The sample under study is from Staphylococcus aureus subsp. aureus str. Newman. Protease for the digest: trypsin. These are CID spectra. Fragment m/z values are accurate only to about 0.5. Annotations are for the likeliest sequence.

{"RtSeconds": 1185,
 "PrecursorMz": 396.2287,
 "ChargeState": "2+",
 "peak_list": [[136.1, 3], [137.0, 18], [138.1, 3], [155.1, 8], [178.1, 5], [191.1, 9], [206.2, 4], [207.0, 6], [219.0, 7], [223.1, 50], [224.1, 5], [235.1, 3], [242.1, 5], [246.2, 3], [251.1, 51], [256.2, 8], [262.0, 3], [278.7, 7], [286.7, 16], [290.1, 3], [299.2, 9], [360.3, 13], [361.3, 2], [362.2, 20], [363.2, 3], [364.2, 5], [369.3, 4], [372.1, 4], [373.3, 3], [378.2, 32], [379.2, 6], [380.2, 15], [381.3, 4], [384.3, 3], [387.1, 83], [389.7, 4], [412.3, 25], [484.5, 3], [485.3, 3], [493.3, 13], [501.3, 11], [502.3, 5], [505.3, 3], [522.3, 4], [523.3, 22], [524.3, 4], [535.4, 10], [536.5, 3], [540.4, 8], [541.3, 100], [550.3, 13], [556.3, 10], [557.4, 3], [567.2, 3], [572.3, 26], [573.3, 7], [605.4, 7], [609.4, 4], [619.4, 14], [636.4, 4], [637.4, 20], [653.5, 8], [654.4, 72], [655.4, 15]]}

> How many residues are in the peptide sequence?
7 amino acid residues.

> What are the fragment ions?
137.0,y1-H2O
155.1,y1
223.1,a2
242.1,y2
251.1,b2
299.2,y3
362.2,b3-H2O
380.2,b3
381.3,b3+i
387.1,prec-H2O²⁺
412.3,y4
493.3,b4
523.3,y5-H2O
541.3,y5
550.3,b5
609.4,a6
619.4,b6-H2O
636.4,y6-H2O
637.4,b6
654.4,y6
655.4,y6+i

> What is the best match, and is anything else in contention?
HIEIGSK[Label:13C(6)15N(2)]
Match confidence: 99%
Runners-up: none in contention

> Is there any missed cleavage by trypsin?
Zero missed sites.

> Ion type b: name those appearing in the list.
b2, b3, b4, b5 and b6.

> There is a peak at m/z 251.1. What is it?
m/z 251.1, ion b2, the first 2 residues (HI), charge 1+.